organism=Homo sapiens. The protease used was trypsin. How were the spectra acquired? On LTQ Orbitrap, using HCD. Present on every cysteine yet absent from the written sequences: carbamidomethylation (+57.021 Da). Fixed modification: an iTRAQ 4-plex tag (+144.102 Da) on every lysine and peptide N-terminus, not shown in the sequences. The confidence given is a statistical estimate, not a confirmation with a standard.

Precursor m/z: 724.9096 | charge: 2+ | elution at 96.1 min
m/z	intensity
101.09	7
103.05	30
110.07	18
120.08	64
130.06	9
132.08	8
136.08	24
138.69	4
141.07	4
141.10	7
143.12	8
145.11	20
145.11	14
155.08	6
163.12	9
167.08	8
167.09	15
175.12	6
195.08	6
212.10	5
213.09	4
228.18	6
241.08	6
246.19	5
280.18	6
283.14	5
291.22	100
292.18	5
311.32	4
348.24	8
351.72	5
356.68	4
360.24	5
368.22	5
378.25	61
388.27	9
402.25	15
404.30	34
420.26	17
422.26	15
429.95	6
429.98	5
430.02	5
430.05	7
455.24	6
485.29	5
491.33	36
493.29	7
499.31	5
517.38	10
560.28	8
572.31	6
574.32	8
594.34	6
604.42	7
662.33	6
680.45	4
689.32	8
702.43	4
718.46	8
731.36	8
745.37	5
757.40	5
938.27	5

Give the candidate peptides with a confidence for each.
FYFENLLSK [highly likely]

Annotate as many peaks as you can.
  120.08 imm F
  136.08 imm Y
  291.22 y1
  292.18 b1
  360.24 y2-H2O
  378.25 y2
  455.24 b2
  491.33 y3
  574.32 a3
  604.42 y4
  718.46 y5
  731.36 b4

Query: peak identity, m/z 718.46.
Peak m/z 718.46 -> y5: the last 5 residues (NLLSK), charge 1+.

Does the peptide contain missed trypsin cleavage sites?
No missed sites.

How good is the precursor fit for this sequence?
Calculated m/z: 724.9050; error: +6.3 ppm.